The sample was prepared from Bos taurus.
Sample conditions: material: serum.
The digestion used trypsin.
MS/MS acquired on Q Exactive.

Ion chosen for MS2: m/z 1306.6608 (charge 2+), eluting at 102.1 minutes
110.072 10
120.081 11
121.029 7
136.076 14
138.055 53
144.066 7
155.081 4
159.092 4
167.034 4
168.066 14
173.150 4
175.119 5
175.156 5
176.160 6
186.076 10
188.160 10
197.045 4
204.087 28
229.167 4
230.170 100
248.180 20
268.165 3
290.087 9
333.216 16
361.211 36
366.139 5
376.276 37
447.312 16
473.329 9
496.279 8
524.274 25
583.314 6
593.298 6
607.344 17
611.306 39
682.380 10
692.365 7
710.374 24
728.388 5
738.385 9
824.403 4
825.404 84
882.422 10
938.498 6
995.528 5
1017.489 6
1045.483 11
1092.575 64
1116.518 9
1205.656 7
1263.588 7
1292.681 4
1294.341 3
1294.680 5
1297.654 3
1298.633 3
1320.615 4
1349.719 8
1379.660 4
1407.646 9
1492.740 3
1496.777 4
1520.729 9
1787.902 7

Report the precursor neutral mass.
Using (m/z − 1.00728) × 2, the mass is 2611.307 Da.

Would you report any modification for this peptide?
Yep: a TMT 6/10/11-plex tag on the N-terminus, deamidation on N5, carbamidomethylation on C18 and a TMT 6/10/11-plex tag on K20.

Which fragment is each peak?
376.276: y1 +K[TMT6plex] | 447.312: y2 +A | 607.344: y3 +C[Carbamidomethyl] | 738.385: y4 +M | 938.498: y6 +LS | 995.528: y7 +G | 1092.575: y8 +P | 1205.656: y9 +L | 1292.681: y10 +S | 1349.719: y11 +G | 1496.777: y12 +F | 361.211: b1 +[TMT6plex]-M | 524.274: b2 +Y | 611.306: b3 +S | 710.374: b4 +V | 825.404: b5 +N[Deamidated] | 882.422: b6 +G | 1045.483: b7 +Y | 1116.518: b8 +A | 1263.588: b9 +F | 1320.615: b10 +G | 1407.646: b11 +S | 1520.729: b12 +L | 1787.902: b15 +PGL | 593.298: b3-H2O | 692.365: b4-H2O | 333.216: a1 | 496.279: a2 | 583.314: a3 | 682.380: a4 | 1017.489: a7 | 1492.740: a12 | 1297.654: prec-H2O++ | 155.081: int. PG | 268.165: int. LPG | 120.081: F immonium | 136.076: Y immonium | 230.170: whole tag

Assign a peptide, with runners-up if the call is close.
#1 [TMT6plex]-MYSVN[Deamidated]GYAFGSLPGLSMC[Carbamidomethyl]AK[TMT6plex] [95%]

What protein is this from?
ferroxidase (CP, A0A3Q1NJB1), residues 259 to 278.

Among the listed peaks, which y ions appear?
y1, y2, y3, y4, y6, y7, y8, y9, y10, y11 and y12.

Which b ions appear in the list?
b1, b2, b3, b4, b5, b6, b7, b8, b9, b10, b11, b12 and b15.

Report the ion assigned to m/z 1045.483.
The signal at m/z 1045.483 is annotated b7: the first 7 residues (MYSVNGY), charge 1+.